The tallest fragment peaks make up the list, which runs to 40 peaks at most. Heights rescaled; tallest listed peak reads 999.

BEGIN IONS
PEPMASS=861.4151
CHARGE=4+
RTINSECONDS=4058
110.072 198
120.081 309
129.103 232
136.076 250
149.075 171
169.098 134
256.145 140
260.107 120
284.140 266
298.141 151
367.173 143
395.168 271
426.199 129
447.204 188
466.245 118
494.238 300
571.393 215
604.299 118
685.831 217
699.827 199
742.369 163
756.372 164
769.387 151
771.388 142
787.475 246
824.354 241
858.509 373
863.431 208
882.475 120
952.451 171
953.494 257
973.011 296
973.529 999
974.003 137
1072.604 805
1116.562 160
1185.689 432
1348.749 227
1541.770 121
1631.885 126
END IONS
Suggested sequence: MQGFNVLHPMGWDAFGLPAEQYAIETGTHPK, 0.60; else anything else, 0.40
Ions assigned: imm H at 110.072 | imm F at 120.081 | y_1-H2O+ at 129.103 | imm Y at 136.076 | b_2+ at 260.107 | internal PAE at 298.141 | internal PAEQ at 426.199 | b_12++ at 699.827 | y_7+ at 769.387 | y_14++ at 771.388 | y_8+ at 882.475 | y_9+ at 953.494 | y_10+ at 1116.562 | y_14+ at 1541.770

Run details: The peptides come from proteins digested with trypsin. Note that fragmentation was by HCD.